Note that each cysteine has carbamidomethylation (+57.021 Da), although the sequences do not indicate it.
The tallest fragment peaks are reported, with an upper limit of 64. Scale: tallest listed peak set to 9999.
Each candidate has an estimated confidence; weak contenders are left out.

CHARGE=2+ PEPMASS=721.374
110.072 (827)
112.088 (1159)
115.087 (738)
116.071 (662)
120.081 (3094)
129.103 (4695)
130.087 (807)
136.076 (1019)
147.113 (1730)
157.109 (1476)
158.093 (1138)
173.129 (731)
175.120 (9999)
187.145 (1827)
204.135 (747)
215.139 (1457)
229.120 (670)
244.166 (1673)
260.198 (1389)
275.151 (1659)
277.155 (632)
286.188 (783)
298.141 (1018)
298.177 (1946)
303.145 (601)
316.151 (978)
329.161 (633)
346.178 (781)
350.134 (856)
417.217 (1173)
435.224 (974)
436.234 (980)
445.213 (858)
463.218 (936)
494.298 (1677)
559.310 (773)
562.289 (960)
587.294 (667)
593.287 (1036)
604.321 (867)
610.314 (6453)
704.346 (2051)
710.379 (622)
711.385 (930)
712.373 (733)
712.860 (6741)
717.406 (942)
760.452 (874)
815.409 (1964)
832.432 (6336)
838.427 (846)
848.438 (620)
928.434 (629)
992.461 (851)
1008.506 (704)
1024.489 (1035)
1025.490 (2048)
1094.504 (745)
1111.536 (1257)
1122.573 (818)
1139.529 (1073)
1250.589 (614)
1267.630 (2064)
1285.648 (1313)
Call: RYNGIIDCFKR
Probability: 99%
Modified residues: only the fixed ones | Formula: C63H100N20O17S | Monoisotopic mass: 1440.7296 Da | Source protein: ADP,ATP carrier protein (aac, P02723) | Protein positions: 56-66 | Species: Neurospora crassa | Observed mass: 1440.733 Da | Stretches of unproven order: N3-I5
Fragment assignments: y1 at 175.120 | y4 at 610.314 | y6 at 838.427 | y9 at 1122.573 | y10 at 1285.648 | b5 at 604.321 | b6 at 717.406 | b7 at 832.432 | b8 at 992.461 | b9 at 1139.529 | b10 at 1267.630 | y1-H2O at 157.109 | y1-NH3 at 158.093 | y2-NH3 at 286.188 | y4-NH3 at 593.287 | b2-NH3 at 303.145 | b5-NH3 at 587.294 | b7-NH3 at 815.409 | b10-NH3 at 1250.589 | a9 at 1111.536 | precursor-H2O++ at 712.373 | precursor-NH3++ at 712.860 | internal ID at 229.120 | imm R-NH3 at 112.088 | imm F at 120.081 | imm Y at 136.076

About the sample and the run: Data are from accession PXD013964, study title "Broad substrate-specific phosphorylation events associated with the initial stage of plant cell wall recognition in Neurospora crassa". The sample was prepared from Neurospora crassa. Proteins were subjected to digestion with trypsin. Measurements were performed with Q Exactive as the instrument.